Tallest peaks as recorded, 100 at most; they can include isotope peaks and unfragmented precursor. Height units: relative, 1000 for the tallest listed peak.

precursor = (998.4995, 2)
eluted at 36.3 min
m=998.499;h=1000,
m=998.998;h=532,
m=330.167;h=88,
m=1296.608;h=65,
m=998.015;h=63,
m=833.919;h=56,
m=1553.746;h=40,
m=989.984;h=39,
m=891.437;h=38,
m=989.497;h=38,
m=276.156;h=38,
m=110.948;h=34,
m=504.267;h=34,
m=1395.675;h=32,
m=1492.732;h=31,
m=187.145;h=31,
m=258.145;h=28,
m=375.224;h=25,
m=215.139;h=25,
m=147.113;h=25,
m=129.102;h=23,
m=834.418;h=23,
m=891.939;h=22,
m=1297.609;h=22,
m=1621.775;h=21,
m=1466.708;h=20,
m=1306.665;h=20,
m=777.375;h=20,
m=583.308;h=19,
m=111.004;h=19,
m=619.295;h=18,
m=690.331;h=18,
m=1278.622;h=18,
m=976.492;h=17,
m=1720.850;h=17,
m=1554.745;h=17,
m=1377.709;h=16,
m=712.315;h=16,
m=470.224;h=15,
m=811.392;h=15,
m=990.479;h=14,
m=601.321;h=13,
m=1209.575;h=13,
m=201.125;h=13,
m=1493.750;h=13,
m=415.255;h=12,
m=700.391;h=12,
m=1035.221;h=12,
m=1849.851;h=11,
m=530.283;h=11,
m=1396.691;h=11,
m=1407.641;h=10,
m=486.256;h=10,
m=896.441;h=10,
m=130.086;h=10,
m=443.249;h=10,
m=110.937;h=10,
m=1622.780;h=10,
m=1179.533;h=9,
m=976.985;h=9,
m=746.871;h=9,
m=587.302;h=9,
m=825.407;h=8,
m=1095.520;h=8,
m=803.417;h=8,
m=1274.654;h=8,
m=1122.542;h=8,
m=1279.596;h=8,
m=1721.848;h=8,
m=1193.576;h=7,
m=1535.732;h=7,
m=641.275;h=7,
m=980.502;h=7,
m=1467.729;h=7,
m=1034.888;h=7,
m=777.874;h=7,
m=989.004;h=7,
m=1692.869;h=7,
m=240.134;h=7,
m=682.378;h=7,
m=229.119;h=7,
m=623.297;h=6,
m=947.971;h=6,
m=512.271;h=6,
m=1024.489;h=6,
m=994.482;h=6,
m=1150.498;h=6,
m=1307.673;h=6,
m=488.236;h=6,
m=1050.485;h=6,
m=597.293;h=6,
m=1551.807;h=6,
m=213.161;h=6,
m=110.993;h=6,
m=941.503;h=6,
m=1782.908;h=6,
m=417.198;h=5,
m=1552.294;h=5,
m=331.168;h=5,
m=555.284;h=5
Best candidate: not identified

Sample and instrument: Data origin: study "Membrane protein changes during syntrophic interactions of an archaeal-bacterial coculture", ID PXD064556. Species listed for the study: Nitratidesulfovibrio vulgaris str. Hildenborough and Methanococcus maripaludis S2. The sample: treatment: monoculture; material: whole cells; medium: CCMA medium, anaerobic, 37 °C; time: stationary phase. Digestion was done with trypsin. For these measurements the instrument was Orbitrap Exploris 480 and fragmentation was done by HCD.